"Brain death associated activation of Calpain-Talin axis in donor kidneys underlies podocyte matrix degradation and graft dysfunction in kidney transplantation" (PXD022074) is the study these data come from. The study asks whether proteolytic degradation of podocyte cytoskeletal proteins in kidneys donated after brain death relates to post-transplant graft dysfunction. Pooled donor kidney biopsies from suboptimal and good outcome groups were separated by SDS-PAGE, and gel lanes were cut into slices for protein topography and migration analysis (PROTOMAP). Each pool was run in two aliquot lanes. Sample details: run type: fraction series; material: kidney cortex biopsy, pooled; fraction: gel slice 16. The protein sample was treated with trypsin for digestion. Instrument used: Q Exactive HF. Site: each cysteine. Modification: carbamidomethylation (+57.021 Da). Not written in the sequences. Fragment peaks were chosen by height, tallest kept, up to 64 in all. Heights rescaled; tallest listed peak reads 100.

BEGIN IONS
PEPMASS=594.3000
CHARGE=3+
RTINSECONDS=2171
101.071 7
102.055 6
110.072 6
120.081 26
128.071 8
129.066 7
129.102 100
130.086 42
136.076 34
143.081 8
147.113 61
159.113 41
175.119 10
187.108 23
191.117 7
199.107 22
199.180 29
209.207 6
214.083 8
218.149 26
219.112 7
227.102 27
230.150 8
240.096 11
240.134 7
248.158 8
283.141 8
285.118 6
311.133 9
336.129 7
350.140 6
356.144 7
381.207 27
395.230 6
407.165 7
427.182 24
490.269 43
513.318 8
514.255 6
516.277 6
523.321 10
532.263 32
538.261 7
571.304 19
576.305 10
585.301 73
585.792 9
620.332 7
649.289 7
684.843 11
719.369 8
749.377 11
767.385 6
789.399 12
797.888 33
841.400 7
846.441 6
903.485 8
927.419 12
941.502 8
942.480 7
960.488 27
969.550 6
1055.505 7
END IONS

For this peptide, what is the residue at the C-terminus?
The residue is lysine (K).

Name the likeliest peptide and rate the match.
VSPEEAIKCEDKFTK - confident

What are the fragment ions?
y1 at 147.113, y2 at 248.158, y3 at 395.230, y4 at 523.321, y6 at 767.385, y7 at 927.419, y8 at 1055.505, y10 2+ at 620.332, y11 2+ at 684.843, y12 2+ at 749.377, y13 2+ at 797.888, y13 3+ at 532.263, y14 2+ at 841.400, b2 at 187.108, y1-H2O at 129.102, y1-NH3 at 130.086, y2-H2O at 230.150, a2 at 159.113, int(PEE) at 356.144, int(PEEA) at 427.182, Imm-E at 102.055, Imm-F at 120.081